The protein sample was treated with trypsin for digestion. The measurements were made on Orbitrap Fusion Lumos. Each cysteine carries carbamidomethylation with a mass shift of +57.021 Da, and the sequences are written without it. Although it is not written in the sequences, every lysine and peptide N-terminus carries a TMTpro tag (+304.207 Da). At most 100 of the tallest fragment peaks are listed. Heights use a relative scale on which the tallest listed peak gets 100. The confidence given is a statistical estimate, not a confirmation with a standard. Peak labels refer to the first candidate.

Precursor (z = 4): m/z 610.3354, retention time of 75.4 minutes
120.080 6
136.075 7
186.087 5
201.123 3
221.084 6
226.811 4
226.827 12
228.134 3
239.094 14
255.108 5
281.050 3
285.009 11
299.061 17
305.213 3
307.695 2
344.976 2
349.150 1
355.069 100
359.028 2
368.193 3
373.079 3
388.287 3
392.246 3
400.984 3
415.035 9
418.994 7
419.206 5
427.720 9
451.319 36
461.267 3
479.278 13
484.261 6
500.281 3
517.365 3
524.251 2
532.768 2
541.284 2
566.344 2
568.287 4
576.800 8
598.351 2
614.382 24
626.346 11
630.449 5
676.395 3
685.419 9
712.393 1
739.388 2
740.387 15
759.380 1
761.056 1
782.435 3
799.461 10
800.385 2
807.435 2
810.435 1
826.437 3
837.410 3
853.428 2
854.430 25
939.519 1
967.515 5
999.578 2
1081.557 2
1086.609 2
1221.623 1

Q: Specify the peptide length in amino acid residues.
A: The peptide has 17 residues.

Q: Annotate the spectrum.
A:
imm F 120.080
imm Y 136.075
whole tag 305.213
y2^2 307.695
internal SFN 349.150
b1 392.246
y1 451.319
b2-H2O 461.267
b2 479.278
a3 598.351
y2 614.382
b3 626.346
y3 685.419
a4 712.393
b4 740.387
y4-NH3 782.435
y4 799.461
a5 826.437
b5-NH3 837.410
b5 854.430
a6 939.519
b6 967.515
y6 999.578
b7 1081.557
y7 1086.609
b9-H2O 1221.623

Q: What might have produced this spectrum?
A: SSFNNINASISSINAYK, 0.99

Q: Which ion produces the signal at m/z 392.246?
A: The identity of the m/z 392.246 peak is b1: the first residue (S), charge 1+.